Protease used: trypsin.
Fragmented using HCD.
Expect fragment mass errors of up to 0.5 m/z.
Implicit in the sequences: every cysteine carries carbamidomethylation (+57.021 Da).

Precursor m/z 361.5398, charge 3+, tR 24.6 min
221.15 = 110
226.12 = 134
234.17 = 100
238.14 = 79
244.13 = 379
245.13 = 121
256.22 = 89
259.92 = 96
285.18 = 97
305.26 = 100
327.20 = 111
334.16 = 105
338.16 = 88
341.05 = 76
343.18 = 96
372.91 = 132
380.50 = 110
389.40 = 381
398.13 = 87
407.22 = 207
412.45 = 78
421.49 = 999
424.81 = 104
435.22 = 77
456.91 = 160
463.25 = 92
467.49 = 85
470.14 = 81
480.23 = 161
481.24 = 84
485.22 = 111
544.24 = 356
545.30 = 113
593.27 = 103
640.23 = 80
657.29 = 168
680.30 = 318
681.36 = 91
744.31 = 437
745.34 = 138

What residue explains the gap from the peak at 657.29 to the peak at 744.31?
Subtraction gives 87.02, which matches the residue mass of serine (S) (87.03).

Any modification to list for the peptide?
Yes. Modification(s): oxidation on M8.

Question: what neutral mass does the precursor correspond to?
Taking the proton mass 1.00728 off the m/z and then multiplying by 3 gives 1081.598 Da.

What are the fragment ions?
407.22 [y3 +M(+15.99)IK]; 544.24 [y4 +H]; 657.29 [y5 +I]; 744.31 [y6 +S]; 372.91 [y6++]; 421.49 [y7++ +P]; 456.91 [y8++ +A]; 640.23 [y5-NH3]; 545.30 [y4 M+1]; 745.34 [y6 M+1]

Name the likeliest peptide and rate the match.
AVAPSIHM(+15.99)IK
Conf.: 0.99
Next best: -